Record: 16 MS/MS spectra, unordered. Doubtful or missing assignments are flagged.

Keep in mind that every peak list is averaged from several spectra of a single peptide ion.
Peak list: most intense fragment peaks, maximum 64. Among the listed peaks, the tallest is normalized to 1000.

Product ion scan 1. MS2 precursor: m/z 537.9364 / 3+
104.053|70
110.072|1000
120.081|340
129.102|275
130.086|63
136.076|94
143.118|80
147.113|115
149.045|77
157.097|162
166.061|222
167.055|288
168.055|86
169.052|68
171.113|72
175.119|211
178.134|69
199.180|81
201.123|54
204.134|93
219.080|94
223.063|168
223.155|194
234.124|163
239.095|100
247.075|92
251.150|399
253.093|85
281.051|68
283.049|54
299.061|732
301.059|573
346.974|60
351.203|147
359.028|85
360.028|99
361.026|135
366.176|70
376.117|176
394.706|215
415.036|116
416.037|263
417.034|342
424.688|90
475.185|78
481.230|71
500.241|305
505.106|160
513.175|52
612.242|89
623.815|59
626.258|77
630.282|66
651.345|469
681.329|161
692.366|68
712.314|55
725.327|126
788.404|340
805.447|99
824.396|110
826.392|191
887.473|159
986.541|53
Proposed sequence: LHDMEVVHISFER
ID confidence: near certain
Species: Escherichia coli
Marked peaks: 110.072 = immonium H, 651.345 = y(5), 251.150 = b(2), 120.081 = immonium F, 788.404 = y(6), 500.241 = y(12)+++, 394.706 = y(6)++, 175.119 = y(1), 223.155 = a(2), 376.117 = DME internal, 681.329 = y(11)++, 887.473 = y(7), 725.327 = b(6), 824.396 = b(7), 475.185 = DMEV internal, 626.258 = b(5), 481.230 = b(8)++, 104.053 = immonium M, 366.176 = b(3), 623.815 = y(10)++, 986.541 = y(8), 513.175 = HDME internal

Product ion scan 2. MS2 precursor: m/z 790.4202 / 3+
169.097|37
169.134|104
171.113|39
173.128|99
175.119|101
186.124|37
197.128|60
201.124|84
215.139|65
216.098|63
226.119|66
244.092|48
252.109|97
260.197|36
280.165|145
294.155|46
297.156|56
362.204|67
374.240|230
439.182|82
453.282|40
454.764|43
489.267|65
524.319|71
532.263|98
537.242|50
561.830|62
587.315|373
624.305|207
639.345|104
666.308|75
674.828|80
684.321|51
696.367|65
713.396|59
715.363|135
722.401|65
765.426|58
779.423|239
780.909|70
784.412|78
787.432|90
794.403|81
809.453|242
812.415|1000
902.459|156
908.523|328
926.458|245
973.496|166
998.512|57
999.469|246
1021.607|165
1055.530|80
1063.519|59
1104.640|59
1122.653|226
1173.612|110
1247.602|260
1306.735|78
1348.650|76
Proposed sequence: KGGPLADGIVITPSHNPPEDGGIK
ID confidence: near certain
Species: Escherichia coli
Marked peaks: 812.415 = y(8), 908.523 = b(10), 1247.602 = y(12), 926.458 = y(9), 809.453 = b(9), 779.423 = b(16)++, 374.240 = y(4), 1122.653 = b(12), 624.305 = y(12)++, 1021.607 = b(11), 715.363 = y(7), 639.345 = b(7), 532.263 = y(10)++, 252.109 = HN internal, 439.182 = PPED internal, 794.403 = y(8)-H2O, 1055.530 = b(22)++, 674.828 = y(13)++, 784.412 = prec-H2O+++, 1306.735 = b(14), 1348.650 = y(13), 666.308 = y(13)-NH3++, 524.319 = b(6), 780.909 = y(15)++, 226.119 = b(3)-NH3, 489.267 = y(5), 215.139 = IT internal, 696.367 = b(8), 722.401 = b(15)++, 561.830 = b(12)++, 197.128 = IT-H2O internal, 713.396 = b(15)-H2O++, 1104.640 = b(12)-H2O, 1063.519 = y(10), 998.512 = b(20)++, 244.092 = ADG internal, 454.764 = b(10)++, 453.282 = b(5), 171.113 = GI internal, 186.124 = b(2), 169.097 = b(2)-NH3, 260.197 = y(2)

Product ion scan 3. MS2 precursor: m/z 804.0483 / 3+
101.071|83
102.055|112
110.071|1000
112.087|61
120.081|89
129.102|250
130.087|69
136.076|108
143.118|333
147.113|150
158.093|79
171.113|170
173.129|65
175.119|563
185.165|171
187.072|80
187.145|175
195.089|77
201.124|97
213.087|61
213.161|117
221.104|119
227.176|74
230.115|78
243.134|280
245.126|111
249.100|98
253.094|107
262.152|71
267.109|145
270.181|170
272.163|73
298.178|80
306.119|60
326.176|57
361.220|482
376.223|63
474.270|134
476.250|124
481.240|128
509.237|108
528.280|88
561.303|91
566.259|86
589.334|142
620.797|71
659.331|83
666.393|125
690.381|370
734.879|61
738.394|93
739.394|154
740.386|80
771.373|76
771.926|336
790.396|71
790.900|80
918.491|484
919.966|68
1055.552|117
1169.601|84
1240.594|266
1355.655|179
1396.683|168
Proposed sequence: LEEHGM(+15.99)TQLGENHDITLDVSR
ID confidence: near certain
Species: Escherichia coli
Marked peaks: 110.071 = immonium H, 175.119 = y(1), 918.491 = y(8), 361.220 = y(3), 690.381 = y(6), 143.118 = LG-CO internal, 243.134 = b(2), 1355.655 = y(12), 171.113 = LG internal, 267.109 = EH internal, 589.334 = y(5), 481.240 = a(4), 476.250 = y(4), 1055.552 = y(9), 102.055 = immonium E, 245.126 = y(2)-NH3, 509.237 = b(4), 253.094 = HD internal, 249.100 = EH-H2O internal, 528.280 = y(9)++, 566.259 = b(5), 1169.601 = y(10), 101.071 = immonium Q, 187.072 = GE internal, 790.900 = y(14)-NH3++ isotope, 158.093 = y(1)-NH3, 230.115 = y(4)-NH3++, 195.089 = HG internal, 262.152 = y(2), 790.396 = y(14)-NH3++, 112.087 = immonium R-NH3, 734.879 = y(13)++

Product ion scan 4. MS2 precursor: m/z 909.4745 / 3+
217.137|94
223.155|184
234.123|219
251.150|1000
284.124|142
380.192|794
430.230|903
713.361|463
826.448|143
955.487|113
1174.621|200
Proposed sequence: LHEPVQVAHWQFSIVELPWPGEK
ID confidence: very likely
Species: Escherichia coli
Marked peaks: 251.150 = b(2), 430.230 = y(4), 380.192 = b(3), 713.361 = y(6), 223.155 = a(2), 826.448 = y(7), 284.124 = PGE internal, 955.487 = y(8)

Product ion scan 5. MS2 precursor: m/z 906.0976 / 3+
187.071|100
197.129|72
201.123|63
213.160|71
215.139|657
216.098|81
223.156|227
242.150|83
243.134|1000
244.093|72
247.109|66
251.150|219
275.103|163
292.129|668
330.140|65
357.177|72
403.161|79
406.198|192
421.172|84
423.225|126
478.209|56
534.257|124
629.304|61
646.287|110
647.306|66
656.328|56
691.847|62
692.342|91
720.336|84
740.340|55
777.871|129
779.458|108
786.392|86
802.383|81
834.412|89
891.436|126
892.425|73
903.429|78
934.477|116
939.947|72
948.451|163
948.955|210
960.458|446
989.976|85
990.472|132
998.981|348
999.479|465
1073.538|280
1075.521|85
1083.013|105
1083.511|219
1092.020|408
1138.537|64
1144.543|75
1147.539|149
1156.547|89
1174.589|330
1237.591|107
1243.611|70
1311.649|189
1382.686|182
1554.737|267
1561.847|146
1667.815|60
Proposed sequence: LEYQWTNNIGDAHTIGTRPDNGML
ID confidence: near certain
Species: Escherichia coli
Marked peaks: 243.134 = b(2), 292.129 = YQ internal, 215.139 = a(2), 999.479 = y(19)++ isotope, 960.458 = y(9), 1092.020 = y(20)++, 998.981 = y(19)++, 1174.589 = y(11), 1073.538 = y(10), 1554.737 = y(15), 1083.511 = y(20)-NH3++, 948.955 = b(17)-H2O++, 406.198 = b(3), 1311.649 = y(12), 1382.686 = y(13), 948.451 = y(18)++, 1147.539 = y(21)-NH3++, 990.472 = y(19)-NH3++, 777.871 = y(15)++, 891.436 = y(17)++, 534.257 = b(4), 646.287 = y(6), 1237.591 = y(22)++, 1083.013 = y(20)-H2O++, 187.071 = DA internal, 692.342 = a(5), 834.412 = y(16)++, 1075.521 = b(19)-H2O++, 989.976 = y(19)-H2O++, 421.172 = EYQ internal, 720.336 = b(5), 802.383 = y(7), 216.098 = TN internal, 403.161 = EYQ-H2O internal, 903.429 = y(8), 1144.543 = b(9)-H2O, 244.093 = GDA internal, 357.177 = IGDA internal, 939.947 = y(18)-NH3++, 330.140 = TNN internal, 691.847 = y(13)++, 1667.815 = y(16), 478.209 = YQW internal, 656.328 = y(12)++

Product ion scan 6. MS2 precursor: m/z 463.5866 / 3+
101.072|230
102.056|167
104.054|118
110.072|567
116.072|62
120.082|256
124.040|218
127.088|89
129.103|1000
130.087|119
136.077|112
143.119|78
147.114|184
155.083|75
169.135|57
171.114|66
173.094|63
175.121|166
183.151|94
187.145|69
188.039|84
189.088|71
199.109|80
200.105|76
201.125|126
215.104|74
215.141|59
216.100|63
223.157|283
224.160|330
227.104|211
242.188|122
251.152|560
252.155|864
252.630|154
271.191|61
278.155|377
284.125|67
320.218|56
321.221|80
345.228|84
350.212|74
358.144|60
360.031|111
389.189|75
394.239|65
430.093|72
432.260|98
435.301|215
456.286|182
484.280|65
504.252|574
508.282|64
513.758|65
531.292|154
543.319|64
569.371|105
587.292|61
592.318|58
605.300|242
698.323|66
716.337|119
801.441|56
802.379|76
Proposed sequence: LKVDISQTPEMK
ID confidence: near certain
Species: Escherichia coli
Marked peaks: 129.103 = y(1)-H2O, 504.252 = y(4), 278.155 = y(2), 605.300 = y(5), 101.072 = immonium Q, 147.114 = y(1), 456.286 = b(4), 102.056 = immonium E, 252.630 = y(4)++, 242.188 = b(2), 716.337 = y(6)-NH3, 130.087 = y(1)-NH3, 104.054 = immonium M, 569.371 = b(5), 802.379 = y(7)-H2O, 389.189 = y(3)-H2O, 587.292 = y(5)-H2O, 358.144 = PEM internal

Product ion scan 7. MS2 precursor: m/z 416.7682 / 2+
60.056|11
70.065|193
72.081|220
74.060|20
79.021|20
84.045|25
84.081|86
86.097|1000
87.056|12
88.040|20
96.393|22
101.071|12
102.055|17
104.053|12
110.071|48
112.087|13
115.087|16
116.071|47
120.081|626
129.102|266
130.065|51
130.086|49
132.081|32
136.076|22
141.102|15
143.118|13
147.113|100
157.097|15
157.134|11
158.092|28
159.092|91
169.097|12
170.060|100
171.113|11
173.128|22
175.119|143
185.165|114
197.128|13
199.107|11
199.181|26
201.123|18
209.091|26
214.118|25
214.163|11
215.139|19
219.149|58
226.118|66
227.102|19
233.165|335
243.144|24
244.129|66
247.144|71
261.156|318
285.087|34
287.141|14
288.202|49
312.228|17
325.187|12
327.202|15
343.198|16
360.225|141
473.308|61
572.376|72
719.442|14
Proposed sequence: LFVLVNK
ID confidence: near certain
Marked peaks: 86.097 = immonium L/I, 120.081 = immonium F, 233.165 = a(2), 261.156 = b(2), 129.102 = y(1)-H2O, 72.081 = immonium V, 360.225 = b(3), 147.113 = y(1), 84.081 = immonium K-NH3, 572.376 = b(5), 247.144 = FV internal, 244.129 = y(2)-NH3, 473.308 = b(4), 219.149 = FV-CO internal, 130.086 = y(1)-NH3, 214.118 = VN internal, 243.144 = b(2)-H2O, 312.228 = VLV internal, 343.198 = y(3)-NH3, 327.202 = LVN internal, 719.442 = y(6), 87.056 = immonium N

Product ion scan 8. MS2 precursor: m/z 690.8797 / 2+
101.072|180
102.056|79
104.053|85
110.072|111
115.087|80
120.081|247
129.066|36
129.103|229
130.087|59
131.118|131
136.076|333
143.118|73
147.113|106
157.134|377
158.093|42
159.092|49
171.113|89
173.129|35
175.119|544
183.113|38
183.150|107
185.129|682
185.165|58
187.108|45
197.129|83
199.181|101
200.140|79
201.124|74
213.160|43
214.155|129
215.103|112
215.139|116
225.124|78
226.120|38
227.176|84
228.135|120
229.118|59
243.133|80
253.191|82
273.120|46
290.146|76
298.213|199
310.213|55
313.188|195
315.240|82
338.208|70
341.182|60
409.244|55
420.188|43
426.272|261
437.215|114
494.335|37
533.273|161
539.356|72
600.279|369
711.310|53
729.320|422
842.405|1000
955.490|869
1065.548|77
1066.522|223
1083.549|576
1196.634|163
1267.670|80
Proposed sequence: LAIQILEYFDR
ID confidence: near certain
Species: Escherichia coli
Marked peaks: 842.405 = y(6), 955.490 = y(7), 185.129 = b(2), 1083.549 = y(8), 175.119 = y(1), 729.320 = y(5), 157.134 = a(2), 600.279 = y(4), 136.076 = immonium Y, 426.272 = b(4), 120.081 = immonium F, 1066.522 = y(8)-NH3, 298.213 = b(3), 313.188 = AIQ internal, 101.072 = immonium Q, 1196.634 = y(9), 533.273 = y(8)-H2O++, 215.139 = LE-CO internal, 437.215 = y(3), 199.181 = IL-CO internal, 227.176 = IL internal, 243.133 = LE internal, 1267.670 = y(10), 102.056 = immonium E, 225.124 = LE-H2O internal, 1065.548 = y(8)-H2O, 290.146 = y(2), 539.356 = b(5), 409.244 = b(4)-NH3, 711.310 = y(5)-H2O, 273.120 = y(2)-NH3, 420.188 = y(3)-NH3, 158.093 = y(1)-NH3

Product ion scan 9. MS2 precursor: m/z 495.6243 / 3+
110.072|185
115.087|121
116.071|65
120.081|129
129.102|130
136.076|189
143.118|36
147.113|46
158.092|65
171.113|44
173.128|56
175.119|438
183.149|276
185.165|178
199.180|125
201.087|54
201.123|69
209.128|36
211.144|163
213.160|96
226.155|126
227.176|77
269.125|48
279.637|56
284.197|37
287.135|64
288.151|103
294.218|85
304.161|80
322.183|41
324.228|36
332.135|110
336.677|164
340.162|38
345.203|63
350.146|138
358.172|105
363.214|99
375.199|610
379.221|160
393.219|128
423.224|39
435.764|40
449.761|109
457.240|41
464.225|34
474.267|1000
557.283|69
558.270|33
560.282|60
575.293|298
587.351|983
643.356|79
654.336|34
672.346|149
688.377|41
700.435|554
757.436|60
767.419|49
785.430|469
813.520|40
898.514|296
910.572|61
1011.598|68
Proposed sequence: KPHPDPLLLVAER
ID confidence: near certain
Species: Escherichia coli
Marked peaks: 474.267 = y(4), 587.351 = y(5), 375.199 = y(3), 700.435 = y(6), 785.430 = b(7), 175.119 = y(1), 575.293 = b(5), 898.514 = b(8), 183.149 = PL-CO internal, 110.072 = immonium H, 185.165 = LV-CO internal, 336.677 = b(6)++, 211.144 = PL internal, 672.346 = b(6), 350.146 = HPD internal, 393.219 = b(7)++, 226.155 = b(2), 199.180 = LL-CO internal, 449.761 = b(8)++, 358.172 = y(3)-NH3, 288.151 = b(5)++, 363.214 = b(3), 213.160 = LV internal, 304.161 = y(2), 227.176 = LL internal, 557.283 = b(5)-H2O, 1011.598 = b(9), 158.092 = y(1)-NH3, 287.135 = y(2)-NH3, 345.203 = b(3)-H2O, 910.572 = y(8), 757.436 = a(7), 279.637 = b(5)-NH3++, 201.087 = AE internal, 767.419 = b(7)-H2O, 171.113 = VA internal, 457.240 = y(4)-NH3, 813.520 = y(7), 423.224 = PDPL internal, 284.197 = LVA internal, 143.118 = VA-CO internal, 324.228 = PLL internal, 209.128 = b(2)-NH3, 654.336 = b(6)-H2O, 558.270 = b(5)-NH3

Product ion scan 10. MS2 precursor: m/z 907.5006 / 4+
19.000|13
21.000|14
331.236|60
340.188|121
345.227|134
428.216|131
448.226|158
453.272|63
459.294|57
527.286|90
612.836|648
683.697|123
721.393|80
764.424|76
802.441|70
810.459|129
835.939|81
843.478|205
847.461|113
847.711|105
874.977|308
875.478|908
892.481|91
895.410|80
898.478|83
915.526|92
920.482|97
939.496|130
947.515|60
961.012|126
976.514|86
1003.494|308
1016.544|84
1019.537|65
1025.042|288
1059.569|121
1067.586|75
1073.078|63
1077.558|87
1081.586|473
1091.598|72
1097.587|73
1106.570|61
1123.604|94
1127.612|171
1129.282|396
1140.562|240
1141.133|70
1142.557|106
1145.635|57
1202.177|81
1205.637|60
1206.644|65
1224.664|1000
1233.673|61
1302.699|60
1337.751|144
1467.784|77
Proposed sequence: LKPLELTQTHWVTLHNIHQLPPDQSQIQLAK
ID confidence: very likely
Species: Escherichia coli
Marked peaks: 1224.664 = y(11), 612.836 = y(11)++, 1129.282 = y(29)+++, 1127.612 = y(10), 1337.751 = y(12), 340.188 = PLE internal, 915.526 = y(8), 1202.177 = b(20)++, 1206.644 = y(11)-H2O, 1073.078 = b(18)-NH3++, 453.272 = PLEL internal, 1233.673 = y(21)++, 331.236 = y(3), 947.515 = b(24)+++, 459.294 = y(4), 1145.635 = b(19)++

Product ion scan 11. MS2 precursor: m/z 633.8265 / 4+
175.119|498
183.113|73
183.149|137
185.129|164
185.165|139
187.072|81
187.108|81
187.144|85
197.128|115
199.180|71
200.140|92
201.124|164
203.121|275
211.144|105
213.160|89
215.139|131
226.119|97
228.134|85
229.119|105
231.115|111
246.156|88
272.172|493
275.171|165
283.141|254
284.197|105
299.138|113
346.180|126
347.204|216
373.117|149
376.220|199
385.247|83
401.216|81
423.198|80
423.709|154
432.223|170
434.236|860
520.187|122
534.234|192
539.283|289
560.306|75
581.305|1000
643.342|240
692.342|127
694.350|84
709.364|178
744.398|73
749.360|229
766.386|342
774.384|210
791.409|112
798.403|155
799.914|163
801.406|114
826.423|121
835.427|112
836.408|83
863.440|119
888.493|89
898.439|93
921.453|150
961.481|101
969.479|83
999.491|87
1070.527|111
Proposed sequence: LGLTNTTFQTVHGLDAPGQFSTAR
ID confidence: very likely
Species: Escherichia coli
Marked peaks: 581.305 = y(5), 434.236 = y(4), 175.119 = y(1), 766.386 = y(7), 283.141 = PGQ internal, 749.360 = y(7)-NH3, 347.204 = y(3), 709.364 = y(6), 432.223 = y(8)++, 201.124 = TV internal, 799.914 = b(15)++, 423.709 = y(8)-NH3++, 215.139 = LT internal, 692.342 = y(6)-NH3, 346.180 = y(6)-H2O++, 826.423 = b(16)-H2O++, 863.440 = y(8), 197.128 = LT-H2O internal, 835.427 = b(16)++, 229.119 = LD internal, 284.197 = b(3), 226.119 = APG internal, 246.156 = y(2), 187.144 = LT-CO internal, 385.247 = b(4), 187.072 = DA internal, 423.198 = HGLD internal, 183.113 = TV-H2O internal

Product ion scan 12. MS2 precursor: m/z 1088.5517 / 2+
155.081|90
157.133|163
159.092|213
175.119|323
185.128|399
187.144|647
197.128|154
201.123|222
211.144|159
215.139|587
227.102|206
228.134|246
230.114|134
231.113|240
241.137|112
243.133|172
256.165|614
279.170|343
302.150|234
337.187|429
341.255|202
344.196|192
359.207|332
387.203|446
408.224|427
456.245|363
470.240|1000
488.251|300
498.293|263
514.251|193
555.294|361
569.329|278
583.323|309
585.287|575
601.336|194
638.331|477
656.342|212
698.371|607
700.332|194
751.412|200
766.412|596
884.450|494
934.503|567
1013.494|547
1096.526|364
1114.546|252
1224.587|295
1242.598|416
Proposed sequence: LAAIEAEWETQPAPAAFTLF
ID confidence: near certain
Species: Escherichia coli
Marked peaks: 256.165 = b(3), 698.371 = b(7), 766.412 = y(7), 934.503 = y(9), 1013.494 = b(9), 884.450 = b(8), 387.203 = PAAF internal, 337.187 = PAPA internal, 408.224 = PAPAA internal, 1242.598 = b(11), 185.128 = b(2), 1096.526 = b(10)-H2O, 555.294 = PAPAAF internal, 279.170 = y(2), 488.251 = PAAFT internal, 1224.587 = b(11)-H2O, 569.329 = b(6), 498.293 = b(5), 1114.546 = b(10), 159.092 = immonium W, 601.336 = PAAFTL internal, 157.133 = a(2)

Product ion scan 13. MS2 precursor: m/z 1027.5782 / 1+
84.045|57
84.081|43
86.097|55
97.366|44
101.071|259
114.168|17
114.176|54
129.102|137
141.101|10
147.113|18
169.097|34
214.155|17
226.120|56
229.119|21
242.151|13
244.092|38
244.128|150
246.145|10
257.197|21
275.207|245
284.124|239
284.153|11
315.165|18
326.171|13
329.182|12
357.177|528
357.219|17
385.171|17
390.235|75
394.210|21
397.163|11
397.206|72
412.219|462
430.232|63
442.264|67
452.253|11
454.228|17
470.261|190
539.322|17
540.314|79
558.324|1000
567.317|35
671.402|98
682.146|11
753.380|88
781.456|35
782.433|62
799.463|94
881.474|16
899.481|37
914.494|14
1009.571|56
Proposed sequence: LDQLPADKK
ID confidence: near certain
Species: Escherichia coli
Marked peaks: 558.324 = y(5), 357.177 = b(3), 412.219 = PADK internal, 101.071 = immonium Q, 275.207 = y(2), 284.124 = PAD internal, 470.261 = b(4), 244.128 = DK internal, 129.102 = y(1)-H2O, 671.402 = y(6), 799.463 = y(7), 753.380 = b(7), 540.314 = y(5)-H2O, 390.235 = y(3), 397.206 = LPAD internal, 442.264 = a(4), 782.433 = y(7)-NH3, 84.045 = immonium Q-NH3, 1009.571 = prec-H2O, 86.097 = immonium L/I, 84.081 = immonium K-NH3, 244.092 = DQ internal, 781.456 = y(7)-H2O, 567.317 = b(5), 169.097 = PA internal, 257.197 = y(2)-H2O, 229.119 = b(2), 147.113 = y(1), 315.165 = ADK internal, 539.322 = a(5), 454.228 = DQLP internal, 214.155 = QL-CO internal, 881.474 = b(8), 914.494 = y(8), 242.151 = QL internal, 329.182 = a(3), 452.253 = b(4)-H2O, 141.101 = PA-CO internal

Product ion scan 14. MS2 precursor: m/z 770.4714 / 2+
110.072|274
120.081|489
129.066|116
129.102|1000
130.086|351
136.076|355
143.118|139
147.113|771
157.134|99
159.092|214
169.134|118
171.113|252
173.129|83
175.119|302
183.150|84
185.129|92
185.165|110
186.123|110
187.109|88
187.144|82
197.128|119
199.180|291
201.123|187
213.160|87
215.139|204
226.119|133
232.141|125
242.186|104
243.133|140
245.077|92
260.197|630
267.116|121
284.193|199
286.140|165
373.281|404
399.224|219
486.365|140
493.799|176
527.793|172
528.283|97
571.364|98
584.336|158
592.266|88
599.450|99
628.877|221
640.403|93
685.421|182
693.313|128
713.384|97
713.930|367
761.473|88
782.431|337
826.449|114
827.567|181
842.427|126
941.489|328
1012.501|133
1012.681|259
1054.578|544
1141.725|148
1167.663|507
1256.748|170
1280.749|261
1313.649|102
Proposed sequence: LGLDEGKEVLILLK
ID confidence: near certain
Species: Escherichia coli
Marked peaks: 129.102 = y(1)-H2O, 147.113 = y(1), 260.197 = y(2), 1054.578 = b(10), 1167.663 = b(11), 373.281 = y(3), 713.930 = y(13)++, 130.086 = y(1)-NH3, 941.489 = b(9), 1280.749 = b(12), 1012.681 = y(9), 171.113 = b(2), 628.877 = y(11)++, 399.224 = b(4), 685.421 = y(12)++, 827.567 = y(7), 527.793 = b(10)++, 1256.748 = y(11), 286.140 = GLD internal, 584.336 = b(11)++, 1141.725 = y(10), 486.365 = y(4), 143.118 = a(2), 842.427 = b(8), 185.165 = VL-CO internal, 186.123 = GK internal, 242.186 = y(2)-H2O, 599.450 = y(5), 571.364 = y(10)++, 713.384 = b(7), 245.077 = DE internal, 761.473 = prec-H2O++, 213.160 = VL internal

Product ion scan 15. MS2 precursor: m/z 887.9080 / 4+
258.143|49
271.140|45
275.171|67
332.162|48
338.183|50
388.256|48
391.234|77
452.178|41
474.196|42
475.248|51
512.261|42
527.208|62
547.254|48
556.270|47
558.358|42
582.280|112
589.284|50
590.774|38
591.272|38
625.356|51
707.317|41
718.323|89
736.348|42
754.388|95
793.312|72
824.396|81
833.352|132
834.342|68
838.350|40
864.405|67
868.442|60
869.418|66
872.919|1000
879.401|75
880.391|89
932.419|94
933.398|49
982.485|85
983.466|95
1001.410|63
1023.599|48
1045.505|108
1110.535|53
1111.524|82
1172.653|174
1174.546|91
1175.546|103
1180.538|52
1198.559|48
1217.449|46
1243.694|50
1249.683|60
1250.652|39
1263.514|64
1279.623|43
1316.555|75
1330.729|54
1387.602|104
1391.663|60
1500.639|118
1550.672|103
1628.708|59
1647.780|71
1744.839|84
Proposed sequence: LFNHLEN(+0.98)NQSQSNGGYPPYNVELVDENHYR
ID confidence: toss-up
Not ruled out: LFNHLENN(+0.98)QSQSNGGYPPYNVELVDENHYR [long shot]
The site of the modification is ambiguous.
Species: Escherichia coli
Marked peaks (first sequence): 872.919 = y(14)++, 833.352 = y(6), 582.280 = y(14)+++, 1045.505 = y(8), 1175.546 = y(9) isotope, 983.466 = b(8), 754.388 = b(6), 932.419 = y(7), 1174.546 = y(9), 718.323 = y(5), 1744.839 = y(14), 1111.524 = b(9), 824.396 = y(13)++, 1647.780 = y(13), 834.342 = y(6) isotope, 864.405 = y(14)-NH3++, 869.418 = b(7), 1180.538 = b(10)-H2O, 625.356 = b(5), 475.248 = y(3), 338.183 = y(2), 589.284 = y(4), 1198.559 = b(10), 547.254 = b(9)-H2O++, 556.270 = b(9)++, 512.261 = b(4), 707.317 = b(12)++, 591.272 = b(10)-NH3++, 590.774 = b(10)-H2O++

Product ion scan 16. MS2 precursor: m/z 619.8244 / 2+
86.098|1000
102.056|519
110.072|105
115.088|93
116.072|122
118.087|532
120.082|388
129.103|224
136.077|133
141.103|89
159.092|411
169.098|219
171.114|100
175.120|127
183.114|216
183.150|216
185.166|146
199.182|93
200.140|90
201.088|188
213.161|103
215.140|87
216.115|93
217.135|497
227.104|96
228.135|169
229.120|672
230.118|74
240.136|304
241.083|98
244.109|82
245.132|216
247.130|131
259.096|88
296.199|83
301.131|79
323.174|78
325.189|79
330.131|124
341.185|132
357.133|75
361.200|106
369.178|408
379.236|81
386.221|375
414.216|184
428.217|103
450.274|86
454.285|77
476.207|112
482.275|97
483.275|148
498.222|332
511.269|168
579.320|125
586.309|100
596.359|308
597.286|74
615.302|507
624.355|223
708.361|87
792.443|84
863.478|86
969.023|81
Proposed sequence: LGGWPLPAAEEV
ID confidence: near certain
Marked peaks: 86.098 = immonium L/I, 229.120 = y(2)-H2O, 118.087 = y(1), 102.056 = immonium E, 615.302 = y(6), 159.092 = immonium W, 369.178 = PAAE internal, 386.221 = a(4), 498.222 = PAAEE internal, 596.359 = a(6), 240.136 = PAA internal, 624.355 = b(6), 414.216 = b(4), 228.135 = b(3), 511.269 = b(5), 483.275 = a(5), 247.130 = y(2), 579.320 = PLPAAE internal, 330.131 = AEE internal, 171.114 = b(2), 200.140 = a(3), 450.274 = PLPAA internal, 863.478 = b(9), 792.443 = b(8), 379.236 = PLPA internal, 301.131 = GGW internal, 597.286 = y(6)-H2O

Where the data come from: Organism(s): Escherichia coli. Fragmentation type: HCD.